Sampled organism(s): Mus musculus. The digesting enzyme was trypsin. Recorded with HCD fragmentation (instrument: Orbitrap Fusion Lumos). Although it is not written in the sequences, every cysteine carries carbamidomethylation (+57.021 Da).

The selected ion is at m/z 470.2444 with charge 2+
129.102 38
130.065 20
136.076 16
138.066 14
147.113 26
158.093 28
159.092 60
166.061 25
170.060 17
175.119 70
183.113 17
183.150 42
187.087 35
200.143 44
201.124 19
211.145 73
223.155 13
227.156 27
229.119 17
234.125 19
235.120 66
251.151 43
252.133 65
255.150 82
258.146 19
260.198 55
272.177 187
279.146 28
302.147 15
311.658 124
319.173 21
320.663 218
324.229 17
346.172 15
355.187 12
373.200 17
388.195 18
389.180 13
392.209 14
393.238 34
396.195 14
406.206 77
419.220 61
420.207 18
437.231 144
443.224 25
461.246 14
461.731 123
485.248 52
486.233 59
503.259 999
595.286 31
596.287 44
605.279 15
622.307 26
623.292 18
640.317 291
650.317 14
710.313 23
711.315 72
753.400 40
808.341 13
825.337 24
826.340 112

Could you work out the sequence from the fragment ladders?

The precursor is at m/z 470.2444, its charge is 2+, and its neutral mass is 938.474 Da.

y ions: C-terminus first, starting mass water plus a proton (19.018):
y1 175.119: +156.101 = R
y3 319.173: +144.054 = a gap consistent with G + S
y4 406.206: +87.033 = S
y5 503.259: +97.053 = P
y6 640.317: +137.058 = H
y7 753.400: +113.083 = L/I
Last y ion to MH+: 186.08 = W

Combined: WLHPS[144.054]R. These steps give only the mass of each gap. Each L may be isoleucine.

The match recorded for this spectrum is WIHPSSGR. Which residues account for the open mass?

144.054 = SG (calculated 144.053)
Calculated mass 938.472 Da; observed 938.474 Da.

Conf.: 99%
Fragment matches: y1-NH3+ (158.09) | Imm-W (159.09) | y1+ (175.12) | int IH-CO (223.16) | int HP (235.12) | int IH (251.15) | y5++ (252.13) | a2+ (272.18) | y3-NH3+ (302.15) | y6-H2O++ (311.66) | y3+ (319.17) | y6++ (320.66) | y4-H2O+ (388.20) | y4-NH3+ (389.18) | y4+ (406.21) | b3-H2O+ (419.22) | b3+ (437.23) | precursor-NH3++ (461.73) | y5-H2O+ (485.25) | y5-NH3+ (486.23) | y5+ (503.26) | y6-H2O+ (622.31) | y6-NH3+ (623.29) | y6+ (640.32) | y7+ (753.40)